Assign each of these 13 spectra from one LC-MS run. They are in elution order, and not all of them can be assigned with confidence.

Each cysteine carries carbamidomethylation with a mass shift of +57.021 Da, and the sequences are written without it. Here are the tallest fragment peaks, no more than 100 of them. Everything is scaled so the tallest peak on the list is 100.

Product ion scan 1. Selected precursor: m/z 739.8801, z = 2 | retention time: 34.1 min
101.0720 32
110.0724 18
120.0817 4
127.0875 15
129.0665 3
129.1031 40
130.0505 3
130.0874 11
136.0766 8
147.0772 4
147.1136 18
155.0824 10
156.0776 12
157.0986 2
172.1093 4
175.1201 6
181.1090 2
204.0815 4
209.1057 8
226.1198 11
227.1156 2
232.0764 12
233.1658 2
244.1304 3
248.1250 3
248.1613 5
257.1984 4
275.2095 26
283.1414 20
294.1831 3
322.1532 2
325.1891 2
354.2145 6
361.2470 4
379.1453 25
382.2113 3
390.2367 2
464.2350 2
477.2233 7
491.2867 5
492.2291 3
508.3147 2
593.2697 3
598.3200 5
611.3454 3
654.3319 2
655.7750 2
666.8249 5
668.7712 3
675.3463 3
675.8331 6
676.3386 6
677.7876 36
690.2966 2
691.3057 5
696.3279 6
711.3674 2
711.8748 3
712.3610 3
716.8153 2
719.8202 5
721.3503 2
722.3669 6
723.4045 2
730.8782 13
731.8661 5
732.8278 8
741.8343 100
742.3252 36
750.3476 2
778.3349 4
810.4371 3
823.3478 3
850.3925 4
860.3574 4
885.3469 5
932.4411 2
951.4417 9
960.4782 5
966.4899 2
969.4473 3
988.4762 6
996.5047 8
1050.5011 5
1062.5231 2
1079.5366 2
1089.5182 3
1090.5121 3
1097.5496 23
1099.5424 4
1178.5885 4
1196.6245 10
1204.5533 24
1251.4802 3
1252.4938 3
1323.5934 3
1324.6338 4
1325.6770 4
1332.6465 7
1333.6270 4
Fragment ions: {"imm. Q": 101.0720, "a2": 127.0875, "y1-H2O": 129.1031, "y1-NH3": 130.0874, "y1": 147.1136, "b2": 155.0824, "y2-H2O": 257.1984, "y2": 275.2095, "b3": 283.1414, "int PQV": 325.1891, "a4": 354.2145, "b4": 382.2113, "y3": 390.2367, "y4": 491.2867, "y12-NH3++": 654.3319, "b13++": 666.8249, "b7": 691.3057, "y13++": 711.3674, "y13++ 13C": 711.8748, "precursor-H2O++": 730.8782, "a8": 750.3476, "b8": 778.3349, "a10": 960.4782, "b10": 988.4762, "y9": 996.5047, "y10-H2O": 1079.5366, "b11": 1089.5182, "b11 13C": 1090.5121, "y10": 1097.5496, "y11": 1196.6245, "b12": 1204.5533, "b13": 1332.6465}
Best match: GPQVTGESPITDKK with a sodium ion in place of a proton (+21.982 Da) (unlocalised)
Match probability: 90%

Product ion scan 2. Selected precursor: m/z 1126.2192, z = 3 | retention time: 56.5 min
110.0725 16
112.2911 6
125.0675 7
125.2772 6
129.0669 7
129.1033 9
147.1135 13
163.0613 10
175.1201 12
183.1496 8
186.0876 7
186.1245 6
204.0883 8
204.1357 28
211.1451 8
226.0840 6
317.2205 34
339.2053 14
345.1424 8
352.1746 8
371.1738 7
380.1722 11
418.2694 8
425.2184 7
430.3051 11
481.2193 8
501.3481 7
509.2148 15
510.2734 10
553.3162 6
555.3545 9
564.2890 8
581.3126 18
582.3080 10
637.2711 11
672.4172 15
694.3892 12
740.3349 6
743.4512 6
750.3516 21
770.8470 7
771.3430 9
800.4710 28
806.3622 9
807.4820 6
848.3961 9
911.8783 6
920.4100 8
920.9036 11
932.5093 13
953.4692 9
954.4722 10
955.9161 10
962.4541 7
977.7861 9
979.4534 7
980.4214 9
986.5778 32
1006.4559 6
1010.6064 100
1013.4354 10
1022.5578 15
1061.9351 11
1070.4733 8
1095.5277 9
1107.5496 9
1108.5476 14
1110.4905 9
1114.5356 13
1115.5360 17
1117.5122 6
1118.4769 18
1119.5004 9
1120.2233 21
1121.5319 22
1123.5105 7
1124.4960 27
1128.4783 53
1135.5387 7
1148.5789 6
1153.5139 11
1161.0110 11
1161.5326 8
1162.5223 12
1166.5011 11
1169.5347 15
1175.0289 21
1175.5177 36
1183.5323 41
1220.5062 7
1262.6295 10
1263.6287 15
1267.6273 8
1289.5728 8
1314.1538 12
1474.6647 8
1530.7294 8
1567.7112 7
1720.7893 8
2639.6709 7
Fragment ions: {"imm. H": 110.0725, "y1-H2O": 129.1033, "y1": 147.1135, "b2": 186.0876, "y2-H2O": 186.1245, "y2": 204.1357, "b3-NH3": 226.0840, "y3": 317.2205, "int PIGA": 339.2053, "a4": 352.1746, "b4": 380.1722, "y4": 430.3051, "a5": 481.2193, "y5": 501.3481, "b5": 509.2148, "int PIGAGN": 510.2734, "b6": 637.2711, "y7": 672.4172, "y8": 743.4512, "b7": 750.3516, "b15++": 770.8470, "b15++ 13C": 771.3430, "y9": 800.4710, "b16++": 806.3622, "b18-NH3++": 911.8783, "b18++": 920.4100, "b18++ 13C": 920.9036, "b19++": 955.9161, "y11": 1010.6064, "b22-NH3++": 1118.4769, "precursor-NH3+++": 1120.2233, "b23-NH3++": 1175.0289, "b12": 1175.5177, "b23++": 1183.5323, "b13": 1289.5728}
Best match: GQGHEQLGSGSHNHNANNANNNIPIGAGNAIIGK isolated at M+1
Match probability: 50%
Other candidates: GQGHEQLGSGSHNHNANNAN(+0.98)NNIPIGAGNAIIGK [30%]; GQGHEQLGSGSHNHNANN(+0.98)ANNNIPIGAGNAIIGK [5%]; GQGHEQLGSGSHNHNANNANN(+0.98)NIPIGAGNAIIGK [5%]

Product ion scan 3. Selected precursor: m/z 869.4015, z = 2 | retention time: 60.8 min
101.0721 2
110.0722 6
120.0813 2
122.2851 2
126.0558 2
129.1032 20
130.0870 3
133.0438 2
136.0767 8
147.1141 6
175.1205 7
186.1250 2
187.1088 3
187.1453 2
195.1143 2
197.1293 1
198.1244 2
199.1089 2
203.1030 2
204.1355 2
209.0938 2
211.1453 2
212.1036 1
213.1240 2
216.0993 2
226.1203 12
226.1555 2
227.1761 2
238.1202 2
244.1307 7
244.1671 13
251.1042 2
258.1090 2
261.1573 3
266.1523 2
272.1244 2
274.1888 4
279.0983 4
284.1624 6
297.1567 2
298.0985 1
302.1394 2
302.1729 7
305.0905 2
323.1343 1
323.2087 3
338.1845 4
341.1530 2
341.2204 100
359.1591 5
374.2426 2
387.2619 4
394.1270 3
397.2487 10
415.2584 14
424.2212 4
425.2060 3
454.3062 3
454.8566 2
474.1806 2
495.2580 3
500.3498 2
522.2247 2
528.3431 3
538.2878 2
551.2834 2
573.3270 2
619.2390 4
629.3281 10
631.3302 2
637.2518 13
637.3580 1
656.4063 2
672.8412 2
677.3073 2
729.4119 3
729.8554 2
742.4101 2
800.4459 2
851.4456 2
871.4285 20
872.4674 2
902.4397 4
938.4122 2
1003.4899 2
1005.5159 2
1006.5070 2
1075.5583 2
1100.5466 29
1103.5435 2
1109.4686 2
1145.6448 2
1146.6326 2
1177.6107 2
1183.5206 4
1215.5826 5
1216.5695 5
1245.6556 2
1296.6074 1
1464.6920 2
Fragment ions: {"imm. C(cam)": 133.0438, "imm. Y": 136.0767, "y1": 175.1205, "a2": 251.1042, "y2": 274.1888, "b2": 279.0983, "int DDK": 359.1591, "b3": 394.1270, "b4": 522.2247, "b5-H2O": 619.2390, "y5": 629.3281, "b5": 637.2518, "y12++": 729.8554, "y6": 742.4101, "y7": 902.4397, "y8": 1003.4899, "y9": 1100.5466, "y10": 1215.5826}
Best match: YDDKDPTCLPEEVR isolated at M+1
Match probability: 99%
Theoretical neutral mass: 1735.7723 Da

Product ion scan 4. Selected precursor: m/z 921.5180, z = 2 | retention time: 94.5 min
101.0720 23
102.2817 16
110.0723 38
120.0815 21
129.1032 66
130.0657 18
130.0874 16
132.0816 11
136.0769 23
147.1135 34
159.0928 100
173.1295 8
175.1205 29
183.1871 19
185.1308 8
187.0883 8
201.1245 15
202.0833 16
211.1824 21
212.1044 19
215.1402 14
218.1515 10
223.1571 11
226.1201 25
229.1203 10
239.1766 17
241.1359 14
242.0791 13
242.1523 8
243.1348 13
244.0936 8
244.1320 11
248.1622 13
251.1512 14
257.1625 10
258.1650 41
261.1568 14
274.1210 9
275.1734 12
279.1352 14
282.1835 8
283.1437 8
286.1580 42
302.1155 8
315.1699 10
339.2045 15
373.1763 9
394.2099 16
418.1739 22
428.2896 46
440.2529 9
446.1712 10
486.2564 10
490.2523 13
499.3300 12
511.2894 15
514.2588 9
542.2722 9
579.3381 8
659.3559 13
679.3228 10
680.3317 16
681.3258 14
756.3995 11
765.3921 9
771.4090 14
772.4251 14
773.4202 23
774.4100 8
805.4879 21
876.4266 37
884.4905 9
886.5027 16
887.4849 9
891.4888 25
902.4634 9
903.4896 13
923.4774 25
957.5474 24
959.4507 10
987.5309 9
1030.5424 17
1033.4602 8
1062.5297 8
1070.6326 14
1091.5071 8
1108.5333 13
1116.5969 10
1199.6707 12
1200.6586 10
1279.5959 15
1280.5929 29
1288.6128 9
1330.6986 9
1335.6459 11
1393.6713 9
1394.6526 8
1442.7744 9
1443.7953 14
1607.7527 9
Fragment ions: {"imm. Q": 101.0720, "y1-H2O": 129.1032, "y1-NH3": 130.0874, "y1": 147.1135, "imm. W": 159.0928, "y2-H2O": 257.1625, "a2": 258.1650, "y2": 275.1734, "b2": 286.1580, "int DKE": 373.1763, "int IDKE": 486.2564, "y6-NH3": 756.3995, "b6": 771.4090, "y6": 773.4202, "b7": 884.4905, "y7": 886.5027, "y8": 957.5474, "y9": 1070.6326, "y10": 1199.6707, "y12": 1442.7744}
Best match: WVIDKEIAIQQEIQK isolated at M+1
Match probability: 99%
Theoretical neutral mass: 1840.0094 Da

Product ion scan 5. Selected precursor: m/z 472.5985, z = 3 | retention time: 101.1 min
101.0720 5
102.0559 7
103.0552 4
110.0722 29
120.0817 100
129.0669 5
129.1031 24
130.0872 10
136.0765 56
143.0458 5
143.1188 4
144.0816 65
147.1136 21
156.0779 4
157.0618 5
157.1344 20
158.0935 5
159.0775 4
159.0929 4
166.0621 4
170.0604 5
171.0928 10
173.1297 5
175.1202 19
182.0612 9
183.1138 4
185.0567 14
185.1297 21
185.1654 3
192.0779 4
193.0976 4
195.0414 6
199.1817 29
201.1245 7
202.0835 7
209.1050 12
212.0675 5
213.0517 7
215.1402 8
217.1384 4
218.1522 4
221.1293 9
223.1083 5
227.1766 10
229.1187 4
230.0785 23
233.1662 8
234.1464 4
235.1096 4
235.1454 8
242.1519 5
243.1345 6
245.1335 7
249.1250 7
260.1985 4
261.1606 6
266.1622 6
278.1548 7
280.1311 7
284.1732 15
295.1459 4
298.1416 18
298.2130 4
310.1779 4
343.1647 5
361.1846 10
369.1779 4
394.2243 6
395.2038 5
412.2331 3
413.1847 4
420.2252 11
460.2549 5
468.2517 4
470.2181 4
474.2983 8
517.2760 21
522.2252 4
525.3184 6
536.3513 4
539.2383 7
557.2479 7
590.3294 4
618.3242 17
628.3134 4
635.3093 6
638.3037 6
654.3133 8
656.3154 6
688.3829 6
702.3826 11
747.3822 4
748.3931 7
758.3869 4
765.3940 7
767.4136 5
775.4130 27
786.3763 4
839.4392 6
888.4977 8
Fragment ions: {"imm. Q": 101.0720, "imm. H": 110.0722, "y1-H2O": 129.1031, "y1-NH3": 130.0872, "imm. Y": 136.0765, "y1": 147.1136, "a2": 202.0835, "b2-H2O": 212.0675, "b2-NH3": 213.0517, "b2": 230.0785, "y2-H2O": 266.1622, "y2": 284.1732, "int IAL": 298.2130, "b3": 343.1647, "y3-H2O": 394.2243, "y3-NH3": 395.2038, "y3": 412.2331, "y4": 525.3184, "y5": 688.3829, "y6-NH3": 758.3869, "y6": 775.4130, "y7": 888.4977}
Best match: DNIALISYLQHK isolated at M+1
Match probability: 99%
Theoretical neutral mass: 1413.7616 Da

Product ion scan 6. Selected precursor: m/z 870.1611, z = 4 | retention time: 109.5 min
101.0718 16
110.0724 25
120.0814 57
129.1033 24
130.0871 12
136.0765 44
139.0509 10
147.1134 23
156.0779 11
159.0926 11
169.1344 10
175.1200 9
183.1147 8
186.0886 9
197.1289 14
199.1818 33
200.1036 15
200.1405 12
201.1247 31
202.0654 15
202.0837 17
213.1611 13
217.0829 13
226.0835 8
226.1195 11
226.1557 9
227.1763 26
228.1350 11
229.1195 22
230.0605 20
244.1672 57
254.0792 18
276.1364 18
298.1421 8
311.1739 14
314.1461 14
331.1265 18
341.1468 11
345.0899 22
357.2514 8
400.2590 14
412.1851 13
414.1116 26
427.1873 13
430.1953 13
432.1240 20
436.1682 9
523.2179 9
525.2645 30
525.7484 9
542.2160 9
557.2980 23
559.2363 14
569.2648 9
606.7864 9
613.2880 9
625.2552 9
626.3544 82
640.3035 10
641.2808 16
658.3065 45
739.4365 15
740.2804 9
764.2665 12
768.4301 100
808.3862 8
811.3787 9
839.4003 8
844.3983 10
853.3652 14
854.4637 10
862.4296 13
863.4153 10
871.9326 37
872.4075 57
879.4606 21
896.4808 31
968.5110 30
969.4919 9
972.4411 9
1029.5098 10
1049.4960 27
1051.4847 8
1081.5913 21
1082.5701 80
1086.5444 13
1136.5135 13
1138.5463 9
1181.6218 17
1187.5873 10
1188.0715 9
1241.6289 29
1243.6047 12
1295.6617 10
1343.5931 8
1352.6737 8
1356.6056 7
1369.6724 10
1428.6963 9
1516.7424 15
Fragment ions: {"a1": 101.0718, "y1-H2O": 129.1033, "y1-NH3": 130.0871, "y1": 147.1134, "b2": 186.0886, "y2-H2O": 226.1557, "y2": 244.1672, "b16++": 808.3862, "b8-H2O": 839.4003, "y7": 854.4637, "y11-NH3": 1343.5931, "b13-H2O": 1352.6737}
Best match: QGIEKDDALTAEVSGTVSEVSDN(+0.98)EM(+15.99)EKQPQPK isolated at M+1
Match probability: 25%
Other candidates: QGIEKDDALTAEVSGTVSEVSDNEM(+15.99)EKQPQPK isolated at M+2 [5%]; none of these [70%]

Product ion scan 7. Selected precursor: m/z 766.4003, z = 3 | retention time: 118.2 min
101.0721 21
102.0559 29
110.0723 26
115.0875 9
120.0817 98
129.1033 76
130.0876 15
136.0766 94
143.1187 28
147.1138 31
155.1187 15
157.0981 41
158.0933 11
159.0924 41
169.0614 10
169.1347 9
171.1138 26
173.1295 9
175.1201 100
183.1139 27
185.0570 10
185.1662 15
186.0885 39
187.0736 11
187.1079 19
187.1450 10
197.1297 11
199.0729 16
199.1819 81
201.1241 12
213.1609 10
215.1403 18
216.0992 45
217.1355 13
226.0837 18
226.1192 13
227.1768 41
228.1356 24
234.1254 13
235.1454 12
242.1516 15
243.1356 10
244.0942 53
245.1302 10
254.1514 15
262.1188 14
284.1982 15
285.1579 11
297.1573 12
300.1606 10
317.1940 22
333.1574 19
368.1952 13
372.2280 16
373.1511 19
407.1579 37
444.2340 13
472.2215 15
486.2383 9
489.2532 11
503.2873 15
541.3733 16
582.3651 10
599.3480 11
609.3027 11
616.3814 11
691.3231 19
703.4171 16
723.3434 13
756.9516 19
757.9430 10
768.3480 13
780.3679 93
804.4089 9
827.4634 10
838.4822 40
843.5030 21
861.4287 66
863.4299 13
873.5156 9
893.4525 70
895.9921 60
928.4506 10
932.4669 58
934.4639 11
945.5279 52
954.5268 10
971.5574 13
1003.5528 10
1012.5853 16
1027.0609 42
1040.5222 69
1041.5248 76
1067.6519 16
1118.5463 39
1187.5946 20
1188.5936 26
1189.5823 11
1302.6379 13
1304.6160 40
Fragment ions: {"imm. E": 102.0559, "imm. Y": 136.0766, "y1-NH3": 158.0933, "y1": 175.1201, "a2": 216.0992, "b2-H2O": 226.0837, "b2": 244.0942, "b3": 407.1579, "y10++": 599.3480, "y13++": 756.9516, "y7": 827.4634, "y14++": 838.4822, "y15++": 895.9921, "y16++": 945.5279, "y17++": 1027.0609}
Best match: NEYVDYTTIITRPELVVDR isolated at M+1
Match probability: 90%
Theoretical neutral mass: 2295.1747 Da

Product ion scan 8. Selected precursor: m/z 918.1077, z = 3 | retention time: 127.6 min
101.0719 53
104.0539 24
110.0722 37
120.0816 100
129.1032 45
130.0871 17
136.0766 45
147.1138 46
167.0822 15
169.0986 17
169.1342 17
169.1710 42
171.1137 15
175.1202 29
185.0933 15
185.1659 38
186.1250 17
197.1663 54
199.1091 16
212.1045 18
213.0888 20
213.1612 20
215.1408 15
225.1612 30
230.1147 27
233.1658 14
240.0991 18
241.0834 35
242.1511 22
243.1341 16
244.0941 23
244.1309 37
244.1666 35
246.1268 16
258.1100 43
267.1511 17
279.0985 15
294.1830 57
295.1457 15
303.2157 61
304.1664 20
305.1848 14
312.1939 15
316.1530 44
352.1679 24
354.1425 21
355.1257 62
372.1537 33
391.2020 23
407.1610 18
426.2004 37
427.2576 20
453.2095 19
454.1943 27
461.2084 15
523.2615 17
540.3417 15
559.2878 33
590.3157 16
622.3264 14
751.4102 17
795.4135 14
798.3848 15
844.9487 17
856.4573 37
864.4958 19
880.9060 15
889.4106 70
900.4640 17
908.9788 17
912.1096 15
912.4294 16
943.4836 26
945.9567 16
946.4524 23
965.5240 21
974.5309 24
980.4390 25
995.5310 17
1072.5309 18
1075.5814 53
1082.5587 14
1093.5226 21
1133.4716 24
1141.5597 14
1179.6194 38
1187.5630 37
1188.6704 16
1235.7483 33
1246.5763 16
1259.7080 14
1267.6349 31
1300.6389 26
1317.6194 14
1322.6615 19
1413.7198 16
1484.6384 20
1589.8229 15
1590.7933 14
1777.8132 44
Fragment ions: {"a1": 101.0719, "imm. H": 110.0722, "imm. F": 120.0816, "y1-H2O": 129.1032, "y1-NH3": 130.0871, "y1": 147.1138, "a2": 230.1147, "b2-H2O": 240.0991, "b2-NH3": 241.0834, "int VSG": 244.1309, "b2": 258.1100, "y2": 294.1830, "int GVF": 304.1664, "int LPT": 312.1939, "b3-H2O": 354.1425, "b3-NH3": 355.1257, "b3": 372.1537, "y3-H2O": 391.2020, "b4-H2O": 453.2095, "b4-NH3": 454.1943, "int PTFD": 461.2084, "y5": 622.3264, "y15++": 889.4106, "y16++": 945.9567, "y16++ 13C": 946.4524, "y8": 980.4390, "y9": 1093.5226, "y11": 1317.6194, "y15": 1777.8132}
Best match: QENVSGVFLPTFDSHINEDVNDFK isolated at M+1
Match probability: 90%
Theoretical neutral mass: 2750.2824 Da

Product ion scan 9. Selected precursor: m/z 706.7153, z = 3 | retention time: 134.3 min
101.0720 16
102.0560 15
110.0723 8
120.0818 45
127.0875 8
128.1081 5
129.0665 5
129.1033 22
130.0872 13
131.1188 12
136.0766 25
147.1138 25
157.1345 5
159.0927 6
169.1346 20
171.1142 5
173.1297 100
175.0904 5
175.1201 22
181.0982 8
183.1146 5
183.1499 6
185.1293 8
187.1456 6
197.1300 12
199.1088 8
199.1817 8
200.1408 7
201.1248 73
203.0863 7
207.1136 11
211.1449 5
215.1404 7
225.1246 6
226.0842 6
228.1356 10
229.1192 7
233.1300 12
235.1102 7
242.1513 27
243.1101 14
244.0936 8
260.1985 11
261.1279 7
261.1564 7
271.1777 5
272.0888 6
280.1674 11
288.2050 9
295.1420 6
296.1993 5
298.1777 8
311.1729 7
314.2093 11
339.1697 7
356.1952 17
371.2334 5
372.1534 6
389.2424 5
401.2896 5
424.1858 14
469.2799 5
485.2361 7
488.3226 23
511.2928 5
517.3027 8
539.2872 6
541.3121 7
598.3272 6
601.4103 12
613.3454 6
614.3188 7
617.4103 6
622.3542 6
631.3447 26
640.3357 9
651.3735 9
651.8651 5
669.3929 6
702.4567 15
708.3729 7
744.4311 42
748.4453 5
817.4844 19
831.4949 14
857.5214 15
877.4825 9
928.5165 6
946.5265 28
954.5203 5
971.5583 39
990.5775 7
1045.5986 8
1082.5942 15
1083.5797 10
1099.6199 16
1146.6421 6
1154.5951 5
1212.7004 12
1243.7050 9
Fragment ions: {"imm. E": 102.0560, "imm. F": 120.0818, "y1": 175.1201, "a2": 207.1136, "b2": 235.1102, "y2-NH3": 271.1777, "int PVT-H2O": 280.1674, "y2": 288.2050, "int ISI-H2O": 296.1993, "int PVT": 298.1777, "int ISI": 314.2093, "y3": 401.2896, "y4": 488.3226, "int PVTVN": 511.2928, "y5": 601.4103, "b6-H2O": 613.3454, "y11++": 622.3542, "b6": 631.3447, "int PVTVNE": 640.3357, "y6": 702.4567, "y7": 817.4844, "y8-H2O": 928.5165, "y8": 946.5265, "y9": 1045.5986, "y10": 1146.6421, "y11": 1243.7050}
Best match: FSPVTVNEPTVEDTISILR isolated at M+1
Match probability: 98%
Theoretical neutral mass: 2116.1052 Da

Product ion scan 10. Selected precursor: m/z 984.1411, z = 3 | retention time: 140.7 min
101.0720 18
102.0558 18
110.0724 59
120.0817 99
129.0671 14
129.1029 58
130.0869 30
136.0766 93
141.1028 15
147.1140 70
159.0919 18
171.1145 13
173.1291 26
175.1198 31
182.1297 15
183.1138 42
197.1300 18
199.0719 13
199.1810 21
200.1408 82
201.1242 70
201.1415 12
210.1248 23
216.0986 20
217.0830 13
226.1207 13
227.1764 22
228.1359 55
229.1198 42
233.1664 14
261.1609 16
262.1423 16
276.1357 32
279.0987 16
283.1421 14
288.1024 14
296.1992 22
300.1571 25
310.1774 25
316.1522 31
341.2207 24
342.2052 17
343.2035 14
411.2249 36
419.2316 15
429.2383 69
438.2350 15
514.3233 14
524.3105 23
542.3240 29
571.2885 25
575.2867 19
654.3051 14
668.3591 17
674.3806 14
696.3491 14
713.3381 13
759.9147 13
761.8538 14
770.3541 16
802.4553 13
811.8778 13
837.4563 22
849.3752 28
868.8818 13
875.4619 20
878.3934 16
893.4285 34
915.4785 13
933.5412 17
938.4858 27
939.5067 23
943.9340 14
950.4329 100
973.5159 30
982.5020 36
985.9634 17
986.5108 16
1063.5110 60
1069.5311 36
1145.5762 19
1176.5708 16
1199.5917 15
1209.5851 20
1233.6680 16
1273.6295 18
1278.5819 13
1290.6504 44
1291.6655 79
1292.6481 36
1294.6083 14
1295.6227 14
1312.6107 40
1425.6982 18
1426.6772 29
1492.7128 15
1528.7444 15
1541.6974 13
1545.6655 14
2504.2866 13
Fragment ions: {"a1": 101.0720, "imm. E": 102.0558, "imm. H": 110.0724, "imm. F": 120.0817, "y1-H2O": 129.1029, "y1-NH3": 130.0869, "imm. Y": 136.0766, "y1": 147.1140, "a2": 200.1408, "b2-H2O": 210.1248, "b2": 228.1359, "y2": 310.1774, "b3": 341.2207, "int LDI": 342.2052, "b4-H2O": 438.2350, "y4": 571.2885, "y11++": 696.3491, "b12-NH3++": 713.3381, "b13-H2O++": 770.3541, "b7-NH3": 802.4553, "y6": 849.3752, "b15-NH3++": 878.3934, "y7": 950.4329, "y8": 1063.5110, "b10-NH3": 1209.5851, "y10-NH3": 1273.6295, "y10": 1290.6504}
Best match: QVLDIIHEYDTDDTNLITYDNFYK isolated at M+2
Match probability: 90%
Theoretical neutral mass: 2947.3763 Da

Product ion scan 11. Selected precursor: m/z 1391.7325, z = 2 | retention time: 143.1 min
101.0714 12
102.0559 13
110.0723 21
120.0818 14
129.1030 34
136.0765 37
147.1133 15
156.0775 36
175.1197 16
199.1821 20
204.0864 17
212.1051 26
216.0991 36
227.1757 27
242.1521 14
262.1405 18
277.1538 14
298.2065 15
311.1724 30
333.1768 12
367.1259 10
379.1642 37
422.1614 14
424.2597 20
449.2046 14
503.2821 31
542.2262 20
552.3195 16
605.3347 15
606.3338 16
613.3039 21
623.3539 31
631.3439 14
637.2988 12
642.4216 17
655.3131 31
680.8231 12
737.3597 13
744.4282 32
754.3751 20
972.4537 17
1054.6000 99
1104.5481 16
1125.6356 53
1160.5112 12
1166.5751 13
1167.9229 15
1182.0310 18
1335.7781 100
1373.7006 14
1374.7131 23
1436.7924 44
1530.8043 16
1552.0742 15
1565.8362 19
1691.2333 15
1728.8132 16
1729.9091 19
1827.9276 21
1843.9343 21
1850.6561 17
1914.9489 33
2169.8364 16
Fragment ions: {"imm. Q": 101.0714, "imm. E": 102.0559, "y1-H2O": 129.1030, "imm. Y": 136.0765, "y1": 147.1133, "a2": 199.1821, "int PN": 212.1051, "int SQ": 216.0991, "b2": 227.1757, "int LQ": 242.1521, "y2": 262.1405, "int PNV": 311.1724, "y3": 333.1768, "int SQY": 379.1642, "b4-H2O": 424.2597, "int YVAD": 449.2046, "y5": 503.2821, "int SQYY": 542.2262, "int PNVLQ": 552.3195, "b5": 605.3347, "b5 13C": 606.3338, "int PNVLQA": 623.3539, "y6": 631.3439, "y7": 744.4282, "y10": 1054.6000, "y11": 1125.6356, "y13": 1335.7781, "y14": 1436.7924, "y15": 1565.8362, "y17": 1843.9343, "y18": 1914.9489}
Best match: LISQYYVADYETPIAPNVLQAVADK isolated at M+1
Match probability: 99%
Theoretical neutral mass: 2780.4273 Da

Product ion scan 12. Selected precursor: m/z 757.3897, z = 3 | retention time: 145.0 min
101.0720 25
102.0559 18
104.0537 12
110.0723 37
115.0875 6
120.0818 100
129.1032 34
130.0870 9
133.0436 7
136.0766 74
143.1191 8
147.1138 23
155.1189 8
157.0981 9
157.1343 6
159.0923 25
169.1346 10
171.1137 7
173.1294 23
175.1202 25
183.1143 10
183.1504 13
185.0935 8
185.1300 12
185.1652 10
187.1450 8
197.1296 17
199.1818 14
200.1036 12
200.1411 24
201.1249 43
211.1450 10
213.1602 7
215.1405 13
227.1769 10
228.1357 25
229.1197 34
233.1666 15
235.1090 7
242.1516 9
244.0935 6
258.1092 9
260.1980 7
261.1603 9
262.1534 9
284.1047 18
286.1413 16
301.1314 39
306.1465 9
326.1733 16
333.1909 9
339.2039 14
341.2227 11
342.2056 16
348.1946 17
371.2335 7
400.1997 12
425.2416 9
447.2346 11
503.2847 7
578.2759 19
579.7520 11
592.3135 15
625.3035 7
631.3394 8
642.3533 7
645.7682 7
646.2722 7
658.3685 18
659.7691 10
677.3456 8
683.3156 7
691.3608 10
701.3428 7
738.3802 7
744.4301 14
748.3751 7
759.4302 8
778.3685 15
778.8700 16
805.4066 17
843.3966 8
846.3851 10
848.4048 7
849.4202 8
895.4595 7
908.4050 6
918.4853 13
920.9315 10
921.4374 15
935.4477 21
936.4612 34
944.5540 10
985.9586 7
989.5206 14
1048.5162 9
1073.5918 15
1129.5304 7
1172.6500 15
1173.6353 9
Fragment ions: {"imm. Q": 101.0720, "imm. E": 102.0559, "imm. M": 104.0537, "imm. W": 159.0923, "y1": 175.1202, "y2": 262.1534, "b2-NH3": 284.1047, "b2": 301.1314, "y3": 333.1909, "b3": 400.1997, "y4": 447.2346, "y5": 578.2759, "y6": 691.3608, "y7": 805.4066, "y8": 918.4853, "y9": 989.5206}
Best match: WNVPVEVAQEQALNLMNASR isolated at M+1
Match probability: 98%
Theoretical neutral mass: 2268.1321 Da

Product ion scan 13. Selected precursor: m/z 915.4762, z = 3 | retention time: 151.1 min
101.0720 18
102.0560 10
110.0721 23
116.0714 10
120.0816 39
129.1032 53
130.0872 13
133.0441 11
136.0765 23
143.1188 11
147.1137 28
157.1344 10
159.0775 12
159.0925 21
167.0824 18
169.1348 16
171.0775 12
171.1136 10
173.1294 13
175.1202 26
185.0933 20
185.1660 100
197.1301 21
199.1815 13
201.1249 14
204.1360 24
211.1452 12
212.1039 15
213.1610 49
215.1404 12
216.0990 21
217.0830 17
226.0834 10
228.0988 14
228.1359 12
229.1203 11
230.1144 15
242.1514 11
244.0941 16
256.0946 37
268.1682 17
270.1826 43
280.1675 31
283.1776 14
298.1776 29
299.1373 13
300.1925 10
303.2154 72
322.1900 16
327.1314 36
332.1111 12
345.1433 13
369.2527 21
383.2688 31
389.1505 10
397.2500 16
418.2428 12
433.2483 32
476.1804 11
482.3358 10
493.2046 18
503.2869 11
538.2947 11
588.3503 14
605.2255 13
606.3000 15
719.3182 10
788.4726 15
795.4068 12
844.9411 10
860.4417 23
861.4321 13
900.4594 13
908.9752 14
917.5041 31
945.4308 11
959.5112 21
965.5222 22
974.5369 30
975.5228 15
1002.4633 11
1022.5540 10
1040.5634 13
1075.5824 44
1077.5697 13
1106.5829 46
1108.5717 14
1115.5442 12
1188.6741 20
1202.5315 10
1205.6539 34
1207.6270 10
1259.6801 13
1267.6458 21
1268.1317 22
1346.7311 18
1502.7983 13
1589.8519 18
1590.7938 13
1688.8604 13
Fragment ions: no ion series assigned
Best match: no confident match

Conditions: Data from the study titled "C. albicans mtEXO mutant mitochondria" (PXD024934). Sample species: Candida albicans. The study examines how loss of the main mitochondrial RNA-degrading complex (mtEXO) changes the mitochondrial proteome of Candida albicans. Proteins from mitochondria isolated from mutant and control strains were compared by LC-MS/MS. The sample: material: isolated mitochondria; extract: FASP trypsin digest. Digestion of the proteins employed trypsin. Fragmentation by HCD; spectra measured on LTQ Orbitrap Elite.